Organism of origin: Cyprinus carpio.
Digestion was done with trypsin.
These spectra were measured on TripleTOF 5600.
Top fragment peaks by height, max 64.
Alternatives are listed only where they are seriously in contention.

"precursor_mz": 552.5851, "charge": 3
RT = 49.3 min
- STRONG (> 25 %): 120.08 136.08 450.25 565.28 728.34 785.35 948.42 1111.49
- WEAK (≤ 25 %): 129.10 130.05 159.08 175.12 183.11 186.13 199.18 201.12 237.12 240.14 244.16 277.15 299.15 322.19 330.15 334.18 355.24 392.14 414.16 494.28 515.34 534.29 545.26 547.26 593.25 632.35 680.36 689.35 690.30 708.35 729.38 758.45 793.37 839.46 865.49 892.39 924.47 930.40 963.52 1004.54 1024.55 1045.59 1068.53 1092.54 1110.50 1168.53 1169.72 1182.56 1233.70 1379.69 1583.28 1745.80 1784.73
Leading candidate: ASSGEIYYGYDGAFR
Estimated probability: 99%
PTMs: none
Molecular formula: C75H102N18O25
Precursor error: +4.3 ppm
Bond coverage: 9 of 14
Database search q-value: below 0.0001
Measured neutral mass: 1654.733 Da
Matched peaks: 175.12 [y1], 322.19 [y2], 450.25 [y4], 565.28 [y5], 728.34 [y6], 785.35 [y7], 948.42 [y8], 1111.49 [y9], 159.08 [b2], 545.26 [b6], 547.26 [y5-H2O], 930.40 [y8-H2O], 414.16 [b5-H2O], 690.30 [b7-H2O], 120.08 [imm(F)], 136.08 [imm(Y)]